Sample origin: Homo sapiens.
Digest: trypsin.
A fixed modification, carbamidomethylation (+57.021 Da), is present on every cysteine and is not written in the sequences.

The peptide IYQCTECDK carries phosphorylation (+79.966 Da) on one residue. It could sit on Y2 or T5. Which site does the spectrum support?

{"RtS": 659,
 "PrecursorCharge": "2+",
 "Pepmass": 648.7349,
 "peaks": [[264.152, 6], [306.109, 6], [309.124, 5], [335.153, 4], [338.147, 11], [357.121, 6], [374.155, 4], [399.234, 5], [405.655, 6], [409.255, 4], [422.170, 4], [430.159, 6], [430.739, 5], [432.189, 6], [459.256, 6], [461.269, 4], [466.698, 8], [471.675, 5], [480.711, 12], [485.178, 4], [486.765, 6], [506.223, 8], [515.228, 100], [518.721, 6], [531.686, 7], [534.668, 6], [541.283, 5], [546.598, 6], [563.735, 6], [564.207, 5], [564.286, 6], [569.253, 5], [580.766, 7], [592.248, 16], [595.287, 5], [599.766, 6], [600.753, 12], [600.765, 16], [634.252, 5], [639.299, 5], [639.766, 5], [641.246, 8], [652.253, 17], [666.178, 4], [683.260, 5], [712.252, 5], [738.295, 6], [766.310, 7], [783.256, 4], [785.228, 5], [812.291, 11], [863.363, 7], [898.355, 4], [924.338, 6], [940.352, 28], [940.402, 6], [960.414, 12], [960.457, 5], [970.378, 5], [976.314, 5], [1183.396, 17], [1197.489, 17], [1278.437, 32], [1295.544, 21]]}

Ion evidence (y5 at 652.253, y6 at 812.291 and y7 at 940.352) fits Y2, not T5. The modification is located at Y2, i.e. IY[Phospho]QCTECDK.

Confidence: secure
Marked peaks: b2 (357.121), y3 (422.170), b3 (485.178), y5-H2O (634.252), y5 (652.253), y6 (812.291), y7 (940.352), y8 (1183.396)